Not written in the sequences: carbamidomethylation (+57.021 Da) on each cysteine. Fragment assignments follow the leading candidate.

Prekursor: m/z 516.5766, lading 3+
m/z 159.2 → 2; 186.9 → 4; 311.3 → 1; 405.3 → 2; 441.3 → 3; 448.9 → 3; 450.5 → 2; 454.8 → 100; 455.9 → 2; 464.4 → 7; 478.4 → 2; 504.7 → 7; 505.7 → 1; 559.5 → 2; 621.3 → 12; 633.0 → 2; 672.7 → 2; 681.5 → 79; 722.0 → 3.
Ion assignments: a2 (159.2), b2 (186.9), y12+++ (454.8), b8++ (464.4), y6 (621.3), y12++ (681.5)
Peptide matches:
  DAPM[Oxidation]FHIVTN[Deamidated]GNSK, 80%
Neutral mass: 1546.708 Da

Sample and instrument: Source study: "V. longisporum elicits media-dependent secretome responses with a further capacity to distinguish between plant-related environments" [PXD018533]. Material from Verticillium longisporum was analysed. Sample conditions: strain: Vl43; material: culture supernatant (exoproteome); medium: simulated xylem medium; time: 4 days in test medium after 4 days pre-culture. Digestion: trypsin. For these measurements the instrument was LTQ Orbitrap Velos and fragmentation was done by CID. Fragment masses are of low resolution, good to about 0.5 m/z.